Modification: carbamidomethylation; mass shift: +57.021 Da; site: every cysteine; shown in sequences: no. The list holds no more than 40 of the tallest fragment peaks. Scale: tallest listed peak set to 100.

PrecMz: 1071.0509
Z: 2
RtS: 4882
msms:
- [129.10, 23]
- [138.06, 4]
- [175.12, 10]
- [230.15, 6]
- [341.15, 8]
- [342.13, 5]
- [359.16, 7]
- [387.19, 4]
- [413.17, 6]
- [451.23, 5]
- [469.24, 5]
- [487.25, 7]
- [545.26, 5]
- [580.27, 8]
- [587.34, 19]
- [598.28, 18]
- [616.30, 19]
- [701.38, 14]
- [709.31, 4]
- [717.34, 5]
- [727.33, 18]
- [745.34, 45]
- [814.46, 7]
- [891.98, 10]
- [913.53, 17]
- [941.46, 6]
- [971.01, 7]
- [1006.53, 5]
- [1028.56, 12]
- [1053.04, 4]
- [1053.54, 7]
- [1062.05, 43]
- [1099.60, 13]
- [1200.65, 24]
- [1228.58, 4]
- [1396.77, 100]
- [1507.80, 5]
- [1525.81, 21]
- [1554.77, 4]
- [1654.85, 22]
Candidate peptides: {"EAGTKEEPVTADVINPMALR": "99%"}
Theoretical neutral mass: 2140.0834 Da; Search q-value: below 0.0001; Protein match: U4/U6.U5 tri-snRNP-associated protein 1 (SART1, O43290); Residues: 143-162; Measured neutral mass: 2140.087 Da
What each peak is:
1396.77  y13
745.34  b7
1062.05  prec-H2O 2+
1200.65  y11
1654.85  y15
1525.81  y14
587.34  y5
616.30  b6
727.33  b7-H2O
598.28  b6-H2O
913.53  y8
701.38  y6
1099.60  y10
1028.56  y9
175.12  y1
891.98  y16 2+
341.15  b4-H2O
971.01  y18 2+
814.46  y7
359.16  b4
487.25  b5
230.15  internal TK
941.46  b9
1006.53  y19 2+
469.24  b5-H2O
717.34  a7
1507.80  y14-H2O
387.19  internal KEE
1228.58  b12
1554.77  b15

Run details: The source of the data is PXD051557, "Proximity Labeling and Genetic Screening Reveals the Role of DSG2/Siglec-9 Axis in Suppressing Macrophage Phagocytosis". The biological source of the sample is Homo sapiens. Experimental condition: strain: A375 melanoma cell line; material: cells; extract: streptavidin enrichment of biotinylated proteins. Proteolysis: trypsin. Mass spectrometer: Q Exactive. Fragmentation method: HCD.